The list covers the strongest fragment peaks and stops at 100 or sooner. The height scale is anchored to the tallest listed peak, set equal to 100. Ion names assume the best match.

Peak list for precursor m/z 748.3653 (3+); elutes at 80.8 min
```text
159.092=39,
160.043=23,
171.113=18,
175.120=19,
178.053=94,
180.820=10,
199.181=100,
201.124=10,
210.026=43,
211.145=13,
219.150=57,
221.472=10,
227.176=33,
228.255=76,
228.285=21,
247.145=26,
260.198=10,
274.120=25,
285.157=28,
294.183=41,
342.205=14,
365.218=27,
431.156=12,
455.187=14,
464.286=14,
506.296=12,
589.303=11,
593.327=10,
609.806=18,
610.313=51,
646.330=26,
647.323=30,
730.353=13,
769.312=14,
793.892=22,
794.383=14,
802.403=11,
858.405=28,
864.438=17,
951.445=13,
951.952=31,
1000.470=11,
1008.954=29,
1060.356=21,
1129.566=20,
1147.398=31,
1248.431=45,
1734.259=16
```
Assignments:
  199.18 a2
  294.18 y2
  159.09 W immonium
  227.18 b2
  1008.95 y17^2
  858.41 y15^2
  365.22 y3
  793.89 y14^2
  1129.57 y10
  864.44 y8
  342.21 b3
  464.29 y4
  951.45 y16^2
  431.16 DWE internal
  593.33 y5
Assignment: ILDWENNQTHQDGVEVAFK, 0.99
Modifications: none
Molecular formula: C99H147N27O33
Precursor mass error: +3.8 ppm
Share of listed intensity explained: 33%
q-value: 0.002
Protein: Cytoplasmic aconitate hydratase (DBV15_07505, A0A4S2JPB6)
Residues: 64-82
Precursor neutral mass: 2242.074 Da
Residues whose order the peaks leave open: N6-T9, H10-Q11, D12-V14, F18-K19

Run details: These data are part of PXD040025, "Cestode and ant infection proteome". The sample was obtained from Temnothorax nylanderi. Haemolymph in ammonium bicarbonate, reduced (DTT), alkylated (iodoacetamide), LysC/trypsin digested, C18 StageTip; nanoLC 50 cm C18, 90 min gradient, Orbitrap Exploris 480 Top20 DDA with HCD. Protease used: trypsin. Which fragmentation method? HCD.